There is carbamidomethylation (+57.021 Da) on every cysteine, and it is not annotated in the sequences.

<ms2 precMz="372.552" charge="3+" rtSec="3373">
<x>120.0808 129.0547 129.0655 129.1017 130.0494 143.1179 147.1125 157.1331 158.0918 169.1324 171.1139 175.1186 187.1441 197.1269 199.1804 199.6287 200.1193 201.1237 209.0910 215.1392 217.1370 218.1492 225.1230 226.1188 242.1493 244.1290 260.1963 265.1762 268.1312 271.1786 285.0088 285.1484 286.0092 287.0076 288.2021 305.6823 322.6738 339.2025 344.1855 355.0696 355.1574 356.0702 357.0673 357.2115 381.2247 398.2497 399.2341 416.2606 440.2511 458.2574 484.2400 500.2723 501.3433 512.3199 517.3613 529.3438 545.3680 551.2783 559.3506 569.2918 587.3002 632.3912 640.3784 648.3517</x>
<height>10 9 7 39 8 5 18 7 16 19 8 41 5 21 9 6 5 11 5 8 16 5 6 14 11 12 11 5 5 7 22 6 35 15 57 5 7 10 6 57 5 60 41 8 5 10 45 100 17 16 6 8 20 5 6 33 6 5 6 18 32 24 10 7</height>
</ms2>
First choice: DKLTELQLR 0.99
Mods: none; Calculated monoisotopic mass: 1114.6346 Da; Cleavages seen: 7 of 8; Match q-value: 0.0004
Fragment annotation: {"y1 +R": 175.12, "y2 +L": 288.20, "y3 +Q": 416.26, "y4 +L": 529.34, "y4++": 265.18, "b2 +DK": 244.13, "b3 +L": 357.21, "b4 +T": 458.26, "b5 +E": 587.30, "y1-NH3": 158.09, "y2-NH3": 271.18, "y3-H2O": 398.25, "y3-NH3": 399.23, "y3-NH3++": 200.12, "y4-NH3": 512.32, "y5-H2O": 640.38, "b2-H2O": 226.12, "b3-H2O": 339.20, "b4-H2O": 440.25, "b5-H2O": 569.29, "b5-H2O++": 285.15, "internal-LT-CO": 187.14, "internal-LT-H2O": 197.13, "internal-LT": 215.14, "internal-LQ": 242.15}

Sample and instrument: Species: Cricetulus griseus. Recorded for this sample: strain: CHO-K1 (monoclonal antibody producing); material: cells; medium: SFM-II; treatment: temperature shift to 31 °C. Proteins were subjected to digestion with trypsin. Acquisition details: instrument Orbitrap Eclipse, fragmentation HCD.